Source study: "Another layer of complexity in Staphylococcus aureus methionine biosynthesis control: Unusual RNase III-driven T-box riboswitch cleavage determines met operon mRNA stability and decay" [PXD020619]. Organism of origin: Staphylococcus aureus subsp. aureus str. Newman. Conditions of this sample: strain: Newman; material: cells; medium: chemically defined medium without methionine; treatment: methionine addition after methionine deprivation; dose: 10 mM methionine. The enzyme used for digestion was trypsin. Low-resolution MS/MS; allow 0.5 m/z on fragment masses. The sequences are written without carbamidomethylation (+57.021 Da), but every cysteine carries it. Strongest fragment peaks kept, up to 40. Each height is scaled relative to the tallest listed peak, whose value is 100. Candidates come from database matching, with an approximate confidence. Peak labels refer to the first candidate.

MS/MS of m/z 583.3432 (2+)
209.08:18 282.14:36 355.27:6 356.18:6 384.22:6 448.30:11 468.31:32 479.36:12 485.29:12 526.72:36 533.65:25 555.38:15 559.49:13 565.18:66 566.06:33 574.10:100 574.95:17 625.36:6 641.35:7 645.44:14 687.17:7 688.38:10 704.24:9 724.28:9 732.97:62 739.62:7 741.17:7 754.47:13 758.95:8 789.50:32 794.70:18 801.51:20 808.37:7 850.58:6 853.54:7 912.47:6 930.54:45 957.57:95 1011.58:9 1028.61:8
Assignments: 559.49 is y4, 574.10 is parent-H2O^2+, 688.38 is y5, 801.51 is y6, 912.47 is y7-H2O, 930.54 is y7, 1011.58 is b8
Assignment: VK(+8.01)EIEQYIK(+8.01)
Confidence: 99%
Close rivals: none in contention
PTMs: a heavy SILAC label on K2 and a heavy SILAC label on K9
Mass error: -0.6 ppm
Matched intensity: 24%
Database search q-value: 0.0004
Stretches of unproven order: V1-K2, Q6-I8